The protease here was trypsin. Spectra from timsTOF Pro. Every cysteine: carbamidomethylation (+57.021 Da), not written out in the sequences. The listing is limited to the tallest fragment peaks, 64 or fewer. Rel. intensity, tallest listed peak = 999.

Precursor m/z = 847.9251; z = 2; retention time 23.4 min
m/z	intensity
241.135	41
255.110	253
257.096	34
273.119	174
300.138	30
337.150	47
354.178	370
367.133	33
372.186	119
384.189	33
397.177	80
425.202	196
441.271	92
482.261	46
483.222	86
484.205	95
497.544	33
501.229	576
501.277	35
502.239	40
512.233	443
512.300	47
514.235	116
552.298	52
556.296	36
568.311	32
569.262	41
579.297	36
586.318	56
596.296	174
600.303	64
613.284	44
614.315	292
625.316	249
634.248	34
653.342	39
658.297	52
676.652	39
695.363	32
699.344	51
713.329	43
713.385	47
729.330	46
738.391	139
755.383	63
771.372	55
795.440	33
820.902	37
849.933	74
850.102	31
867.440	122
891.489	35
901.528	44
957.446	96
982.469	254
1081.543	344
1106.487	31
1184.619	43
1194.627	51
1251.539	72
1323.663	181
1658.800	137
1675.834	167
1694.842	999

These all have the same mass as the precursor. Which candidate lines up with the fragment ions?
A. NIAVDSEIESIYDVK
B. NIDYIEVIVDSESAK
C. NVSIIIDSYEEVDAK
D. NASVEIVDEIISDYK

The answer is D. The matched b and y ions number 2 for A, 0 for B, 0 for C and 16 for D.

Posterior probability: 99%
Fragment assignments: 425.202 -> y3, 512.233 -> y4, 625.316 -> y5, 738.391 -> y6, 867.440 -> y7, 982.469 -> y8, 1081.543 -> y9, 1194.627 -> y10, 1323.663 -> y11, 755.383 -> y13(2+), 273.119 -> b3, 372.186 -> b4, 501.229 -> b5, 614.315 -> b6, 713.385 -> b7, 957.446 -> b9, 255.110 -> b3-H2O, 354.178 -> b4-H2O, 483.222 -> b5-H2O, 484.205 -> b5-NH3, 596.296 -> b6-H2O, 695.363 -> b7-H2O, 586.318 -> a6, 1694.842 -> prec, 441.271 -> internal VEIV